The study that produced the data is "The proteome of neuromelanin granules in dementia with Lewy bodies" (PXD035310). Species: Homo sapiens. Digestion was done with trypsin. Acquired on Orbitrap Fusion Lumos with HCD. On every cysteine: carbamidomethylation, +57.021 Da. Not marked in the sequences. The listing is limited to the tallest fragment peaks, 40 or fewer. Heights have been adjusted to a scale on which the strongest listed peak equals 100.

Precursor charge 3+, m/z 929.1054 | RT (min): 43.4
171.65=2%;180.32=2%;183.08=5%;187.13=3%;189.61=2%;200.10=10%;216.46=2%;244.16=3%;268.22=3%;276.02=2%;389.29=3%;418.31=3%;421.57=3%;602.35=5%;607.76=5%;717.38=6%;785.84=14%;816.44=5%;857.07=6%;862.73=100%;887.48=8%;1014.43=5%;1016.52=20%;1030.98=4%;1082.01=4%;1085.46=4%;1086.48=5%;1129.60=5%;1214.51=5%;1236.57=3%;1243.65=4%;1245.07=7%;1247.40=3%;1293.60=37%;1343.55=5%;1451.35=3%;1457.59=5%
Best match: AQPPTETGESSQAEENIEAVDETKPK (90%)
Modified residues: none
Formula: C115H185N31O49
Monoisotopic mass: 2784.2937 Da
Mass error: +0.2 ppm
Explained intensity: 73%
Backbone bonds with an ion: 12 of 25
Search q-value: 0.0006
Organism: Homo sapiens
Stretches of unproven order: A1-Q2, P4-T7, G8-S11, Q12-E15, E22-K24, P25-K26
Identified fragments: 183.08: b2-NH3 | 200.10: b2 | 244.16: y2 | 602.35: y5 | 717.38: y6 | 816.44: y7 | 862.73: y24^3 | 887.48: y8 | 1016.52: y9 | 1030.98: y19^2 | 1085.46: b11 | 1129.60: y10 | 1236.57: y23-NH3^2 | 1243.65: y11 | 1245.07: y23^2 | 1293.60: y24^2